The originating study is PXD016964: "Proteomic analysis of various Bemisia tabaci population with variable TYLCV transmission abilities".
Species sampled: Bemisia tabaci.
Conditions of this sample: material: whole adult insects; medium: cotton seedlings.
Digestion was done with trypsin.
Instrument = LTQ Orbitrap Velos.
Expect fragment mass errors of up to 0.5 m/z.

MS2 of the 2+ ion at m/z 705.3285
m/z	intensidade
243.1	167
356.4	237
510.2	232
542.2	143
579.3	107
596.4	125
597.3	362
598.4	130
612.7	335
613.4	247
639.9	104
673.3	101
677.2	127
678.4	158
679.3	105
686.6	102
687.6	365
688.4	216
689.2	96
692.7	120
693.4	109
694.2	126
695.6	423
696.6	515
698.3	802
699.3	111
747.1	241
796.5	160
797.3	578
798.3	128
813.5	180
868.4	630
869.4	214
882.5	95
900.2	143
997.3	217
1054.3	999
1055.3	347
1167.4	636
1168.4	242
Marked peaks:
y4: 510.2
y5: 597.3
y6: 698.3
y7: 797.3
y8: 868.4
y9: 997.3
y10: 1054.3
y11: 1167.4
b2: 243.1
b3: 356.4
b5: 542.2
b6: 613.4
b8: 813.5
b9: 900.2
y5-H2O: 579.3
b6-NH3: 596.4
b7-H2O: 694.2
b8-NH3: 796.5
b9-H2O: 882.5
precursor-H2O 2+: 696.6
y5 iso1: 598.4
y6 iso1: 699.3
y7 iso1: 798.3
y8 iso1: 869.4
y10 iso1: 1055.3
y11 iso1: 1168.4
Best candidate: NQLGEAVTSC(mmts)SVR
Posterior probability: 99%
Other possibilities: none
Mods: methylthio (MMTS) blocking on C10; Precursor mass error: -1.0 ppm; Protein: non-specific serine/threonine protein kinase (BEMITA_LOCUS3582, A0A9P0G4C6); Protein positions: 1365-1377; Protein's organism: Bemisia tabaci; Order taken from the database: N1-Q2, C10-R13